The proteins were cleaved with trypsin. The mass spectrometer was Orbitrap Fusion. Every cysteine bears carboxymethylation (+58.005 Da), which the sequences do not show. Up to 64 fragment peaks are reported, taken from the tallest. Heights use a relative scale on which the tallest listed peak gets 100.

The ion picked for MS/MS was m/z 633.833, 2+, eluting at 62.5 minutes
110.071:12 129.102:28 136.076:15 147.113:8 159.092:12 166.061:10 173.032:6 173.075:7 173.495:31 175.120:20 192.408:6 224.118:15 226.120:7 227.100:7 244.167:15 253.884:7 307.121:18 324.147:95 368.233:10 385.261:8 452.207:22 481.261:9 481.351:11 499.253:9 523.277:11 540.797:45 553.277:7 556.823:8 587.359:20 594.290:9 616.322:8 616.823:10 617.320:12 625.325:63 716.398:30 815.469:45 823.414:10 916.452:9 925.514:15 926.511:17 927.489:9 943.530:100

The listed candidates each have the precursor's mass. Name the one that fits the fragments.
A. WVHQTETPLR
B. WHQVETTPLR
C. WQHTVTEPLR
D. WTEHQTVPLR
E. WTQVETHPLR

The peptide is WHQVETTPLR (B). Per candidate, the matched b and y ions number 4 for A, 9 for B, 5 for C, 3 for D and 3 for E.

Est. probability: 0.99
Peak labels: 943.530 (y8), 324.147 (b2), 625.325 (prec-NH3^2), 815.469 (y7), 540.797 (y9^2), 716.398 (y6), 452.207 (b3), 175.120 (y1), 587.359 (y5), 926.511 (y8-NH3), 925.514 (y8-H2O), 110.071 (immonium H), 159.092 (immonium W), 368.233 (y3-NH3), 385.261 (y3)